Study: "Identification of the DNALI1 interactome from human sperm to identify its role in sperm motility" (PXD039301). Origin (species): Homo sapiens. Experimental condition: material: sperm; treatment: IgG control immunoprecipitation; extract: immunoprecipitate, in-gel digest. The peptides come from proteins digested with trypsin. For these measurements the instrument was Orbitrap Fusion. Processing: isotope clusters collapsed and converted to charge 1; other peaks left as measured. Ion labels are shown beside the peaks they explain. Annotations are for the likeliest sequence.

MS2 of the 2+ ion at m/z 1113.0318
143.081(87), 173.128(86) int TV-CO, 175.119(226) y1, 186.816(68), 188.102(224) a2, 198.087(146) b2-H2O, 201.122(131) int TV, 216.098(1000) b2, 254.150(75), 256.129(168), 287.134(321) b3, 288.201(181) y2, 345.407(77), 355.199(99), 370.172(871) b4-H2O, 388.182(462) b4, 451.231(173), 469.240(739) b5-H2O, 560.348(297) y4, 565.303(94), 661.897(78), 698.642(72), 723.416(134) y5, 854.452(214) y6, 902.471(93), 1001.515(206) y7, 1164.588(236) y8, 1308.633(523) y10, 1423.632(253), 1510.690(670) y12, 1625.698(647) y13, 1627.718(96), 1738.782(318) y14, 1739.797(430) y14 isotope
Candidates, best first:
  NTATVLDSDGSYFMYSK(+57.02)LR: favoured
Measured neutral mass: 2224.049 Da